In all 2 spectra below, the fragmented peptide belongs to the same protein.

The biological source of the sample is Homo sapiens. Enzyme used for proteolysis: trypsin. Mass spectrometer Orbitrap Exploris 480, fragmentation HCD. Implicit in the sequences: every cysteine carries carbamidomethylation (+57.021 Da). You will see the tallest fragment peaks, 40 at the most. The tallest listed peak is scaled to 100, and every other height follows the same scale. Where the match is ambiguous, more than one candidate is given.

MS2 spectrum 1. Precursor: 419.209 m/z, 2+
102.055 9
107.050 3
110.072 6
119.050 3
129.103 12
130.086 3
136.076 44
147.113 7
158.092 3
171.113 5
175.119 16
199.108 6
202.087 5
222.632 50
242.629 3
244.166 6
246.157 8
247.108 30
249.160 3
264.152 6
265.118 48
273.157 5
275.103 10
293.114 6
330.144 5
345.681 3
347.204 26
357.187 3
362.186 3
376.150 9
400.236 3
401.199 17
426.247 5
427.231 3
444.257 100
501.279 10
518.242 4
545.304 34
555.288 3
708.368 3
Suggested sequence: EYTPTAR
Probability: 0.99
Alternatives: none
Identified fragments:
mz,ion
444.26,y4
222.63,y4++
265.12,a2
136.08,imm Y
545.30,y5
347.20,y3
175.12,y1
275.10,b2-H2O
376.15,b3-H2O
102.06,a1
246.16,y2
264.15,y5-H2O++
293.11,b2
199.11,internal-TP
171.11,internal-TP-CO
273.16,y5++
426.25,y4-H2O
427.23,y4-NH3
345.68,y6-H2O++
708.37,y6
158.09,y1-NH3

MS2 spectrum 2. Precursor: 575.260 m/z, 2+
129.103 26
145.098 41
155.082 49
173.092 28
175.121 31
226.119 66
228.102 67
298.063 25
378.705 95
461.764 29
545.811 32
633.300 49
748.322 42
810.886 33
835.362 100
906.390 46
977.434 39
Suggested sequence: ATAASDANTGDR
Probability: 0.99
Alternatives: none
Identified fragments:
mz,ion
835.36,y8
226.12,b3-H2O
633.30,y6
155.08,b2-H2O
906.39,y9
748.32,y7
145.10,a2
977.43,y10
175.12,y1
173.09,b2

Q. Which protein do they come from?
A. Glycogen synthase kinase-3 beta (GSK3B, P49841).

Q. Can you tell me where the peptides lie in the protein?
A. EYTPTAR (322-328), ATAASDANTGDR (394-405).

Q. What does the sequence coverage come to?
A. 19 of 420 residues, which is 5%.